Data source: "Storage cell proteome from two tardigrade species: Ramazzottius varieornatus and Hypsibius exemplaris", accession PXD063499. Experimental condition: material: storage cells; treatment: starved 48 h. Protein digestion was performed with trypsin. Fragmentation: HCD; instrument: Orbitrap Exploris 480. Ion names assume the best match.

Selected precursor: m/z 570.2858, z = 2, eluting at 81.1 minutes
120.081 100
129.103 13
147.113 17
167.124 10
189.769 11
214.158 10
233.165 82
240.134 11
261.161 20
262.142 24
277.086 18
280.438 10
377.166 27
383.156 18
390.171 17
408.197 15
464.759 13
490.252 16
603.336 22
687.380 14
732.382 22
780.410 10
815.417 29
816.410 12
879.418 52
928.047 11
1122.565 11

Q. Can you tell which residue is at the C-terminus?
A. Lysine, i.e. K.

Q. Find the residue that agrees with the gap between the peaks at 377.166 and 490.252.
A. Observed 113.086, residue mass 113.084, matched to leucine or isoleucine (L/I).

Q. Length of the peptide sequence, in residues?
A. Residues: 9.

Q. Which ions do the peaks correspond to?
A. y(1) 147.113, y(2) 262.142, y(3) 377.166, y(4) 490.252, y(5) 603.336, y(6) 732.382, y(7) 879.418, b(2) 261.161, b(3) 408.197, y(1)-H2O 129.103, y(7)-CH4SO 815.417, a(2) 233.165, int. M[Oxidation]E 277.086, int. LM[Oxidation]E 390.171, imm. F 120.081

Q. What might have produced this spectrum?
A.
1. FLM[Oxidation]ELIDDK (confidence 0.99)